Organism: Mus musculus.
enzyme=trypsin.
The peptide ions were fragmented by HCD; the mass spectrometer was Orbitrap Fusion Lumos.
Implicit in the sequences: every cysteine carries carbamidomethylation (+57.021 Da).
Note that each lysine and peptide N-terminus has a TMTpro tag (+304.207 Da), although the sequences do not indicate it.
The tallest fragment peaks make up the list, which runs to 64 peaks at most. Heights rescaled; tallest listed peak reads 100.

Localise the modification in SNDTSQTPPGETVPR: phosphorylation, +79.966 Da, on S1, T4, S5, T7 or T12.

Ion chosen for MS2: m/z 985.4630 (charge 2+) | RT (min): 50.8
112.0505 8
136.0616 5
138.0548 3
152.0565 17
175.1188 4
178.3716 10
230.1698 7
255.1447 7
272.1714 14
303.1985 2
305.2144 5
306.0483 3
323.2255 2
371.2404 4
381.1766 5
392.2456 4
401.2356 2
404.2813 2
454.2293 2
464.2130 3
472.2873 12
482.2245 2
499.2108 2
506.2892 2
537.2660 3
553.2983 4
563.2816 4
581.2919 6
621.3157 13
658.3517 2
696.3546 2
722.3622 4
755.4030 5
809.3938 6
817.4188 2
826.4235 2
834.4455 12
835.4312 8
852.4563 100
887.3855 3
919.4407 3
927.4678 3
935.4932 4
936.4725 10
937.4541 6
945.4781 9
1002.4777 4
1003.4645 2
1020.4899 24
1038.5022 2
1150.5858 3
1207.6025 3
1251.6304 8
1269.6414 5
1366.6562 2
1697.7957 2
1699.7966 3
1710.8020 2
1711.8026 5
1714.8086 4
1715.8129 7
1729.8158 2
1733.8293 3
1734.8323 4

Placement on T7 fits b5 at 809.3938 and b6 at 937.4541; placement on S5 does not. b4 at 722.3622, b5 at 809.3938 and b6 at 937.4541 will fit T7 but will not fit T4. Fits T7, not T12: y4 at 472.2873, y7 at 755.4030 and y8 at 852.4563. The peptide is SNDTSQT[+79.9663]PPGETVPR, with the modification on T7.

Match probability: 99%
Fragment matches: 175.1188 is y1; 272.1714 is y2; 371.2404 is y3; 472.2873 is y4; 658.3517 is y6; 755.4030 is y7; 852.4563 is y8; 392.2456 is b1; 506.2892 is b2; 621.3157 is b3; 722.3622 is b4; 809.3938 is b5; 937.4541 is b6; 255.1447 is y2-NH3; 834.4455 is y8-H2O; 835.4312 is y8-NH3; 935.4932 is y9-H3PO4; 1150.5858 is y11-H3PO4; 1251.6304 is y12-H3PO4; 1366.6562 is y13-H3PO4; 919.4407 is b6-H2O; 1020.4899 is b7-H3PO4; 936.4725 is p-H3PO4^2; 381.1766 is internal PPGE; 482.2245 is internal PPGET; 581.2919 is internal PPGETV; 305.2144 is cleaved tag